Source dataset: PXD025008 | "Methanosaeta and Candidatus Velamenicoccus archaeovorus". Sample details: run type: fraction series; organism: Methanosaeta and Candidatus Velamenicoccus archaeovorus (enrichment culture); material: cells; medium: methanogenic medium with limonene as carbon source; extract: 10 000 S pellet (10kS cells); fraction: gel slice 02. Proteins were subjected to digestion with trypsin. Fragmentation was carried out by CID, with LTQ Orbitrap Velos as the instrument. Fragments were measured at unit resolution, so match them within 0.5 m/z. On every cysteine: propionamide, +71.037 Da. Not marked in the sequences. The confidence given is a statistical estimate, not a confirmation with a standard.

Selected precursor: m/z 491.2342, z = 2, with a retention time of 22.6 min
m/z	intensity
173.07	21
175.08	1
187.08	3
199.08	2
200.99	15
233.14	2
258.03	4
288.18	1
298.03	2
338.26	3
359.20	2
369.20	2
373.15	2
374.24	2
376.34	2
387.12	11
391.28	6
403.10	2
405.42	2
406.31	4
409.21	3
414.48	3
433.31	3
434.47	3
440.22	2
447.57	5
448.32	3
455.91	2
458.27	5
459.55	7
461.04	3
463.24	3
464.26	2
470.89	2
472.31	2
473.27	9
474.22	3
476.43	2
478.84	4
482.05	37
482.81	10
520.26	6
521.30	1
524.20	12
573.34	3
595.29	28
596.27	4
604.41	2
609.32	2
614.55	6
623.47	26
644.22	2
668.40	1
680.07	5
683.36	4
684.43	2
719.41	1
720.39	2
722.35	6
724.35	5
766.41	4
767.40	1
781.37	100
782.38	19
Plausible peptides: {"SLGEADAYR": 0.99}
Matched intensity: 62%; Bonds covered: 7 of 8; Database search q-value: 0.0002
Identified fragments:
a_2: 173.07
y_1: 175.08
b_2: 200.99
b_3: 258.03
y_2: 338.26
b_4-H2O: 369.20
b_4: 387.12
y_3: 409.21
b_5: 458.27
precursor-H2O 2+: 482.05
y_4: 524.20
b_6: 573.34
y_5: 595.29
y_5 M+1: 596.27
b_7: 644.22
y_6: 724.35
y_7: 781.37
y_7 M+1: 782.38